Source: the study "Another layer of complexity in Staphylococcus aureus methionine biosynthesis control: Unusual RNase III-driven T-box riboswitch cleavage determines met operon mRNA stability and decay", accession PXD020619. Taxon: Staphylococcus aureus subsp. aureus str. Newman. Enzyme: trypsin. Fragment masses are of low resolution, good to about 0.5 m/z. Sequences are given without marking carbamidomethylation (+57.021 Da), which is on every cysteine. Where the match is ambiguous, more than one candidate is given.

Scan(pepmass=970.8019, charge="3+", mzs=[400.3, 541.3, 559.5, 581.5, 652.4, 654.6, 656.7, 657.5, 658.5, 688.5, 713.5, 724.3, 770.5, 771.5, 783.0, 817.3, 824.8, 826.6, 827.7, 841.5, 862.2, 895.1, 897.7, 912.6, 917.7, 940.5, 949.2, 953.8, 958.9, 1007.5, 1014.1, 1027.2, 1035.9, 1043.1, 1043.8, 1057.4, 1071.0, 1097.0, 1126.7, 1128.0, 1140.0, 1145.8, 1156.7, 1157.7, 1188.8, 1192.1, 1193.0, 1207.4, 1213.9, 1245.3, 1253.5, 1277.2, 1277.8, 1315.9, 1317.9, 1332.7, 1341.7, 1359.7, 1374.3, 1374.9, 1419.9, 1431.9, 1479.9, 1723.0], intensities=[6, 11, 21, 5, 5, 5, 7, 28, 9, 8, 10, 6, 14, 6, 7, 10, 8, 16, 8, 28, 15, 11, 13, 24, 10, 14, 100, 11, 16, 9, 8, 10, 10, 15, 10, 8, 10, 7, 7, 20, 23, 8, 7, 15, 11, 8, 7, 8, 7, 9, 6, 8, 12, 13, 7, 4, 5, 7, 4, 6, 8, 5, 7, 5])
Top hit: FK(+8)GTEAAIAYQSGFNCNMAAISAVMNK(+8) - 0.99
Mods: a heavy SILAC label on K2 and a heavy SILAC label on K27 | Mass error: -0.2 ppm | Intensity explained: 40% | Bonds covered: 13 of 26 | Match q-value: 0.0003 | Source protein: Putative pyridoxal phosphate-dependent acyltransferase (SAV0550, P60121) | Residues: 98-124 | Taxon: Staphylococcus aureus | Neutral mass: 2909.384 Da
Explained peaks: y3 at 400.3, y6 at 657.5, y6 isotope at 658.5, b7 at 713.5, y7 at 770.5, y7 isotope at 771.5, b8 at 826.6, b8 isotope at 827.7, y8 at 841.5, y16^2+ at 862.2, b9 at 897.7, y9 at 912.6, y18^2+ at 1007.5, b19^2+ at 1035.9, y19^2+ at 1043.1, b20^2+ at 1071.0, b21^2+ at 1128.0, y11 at 1157.7, b11 at 1188.8, y12 at 1317.9, b13 at 1332.7, y13 at 1431.9, b14 at 1479.9, y16 at 1723.0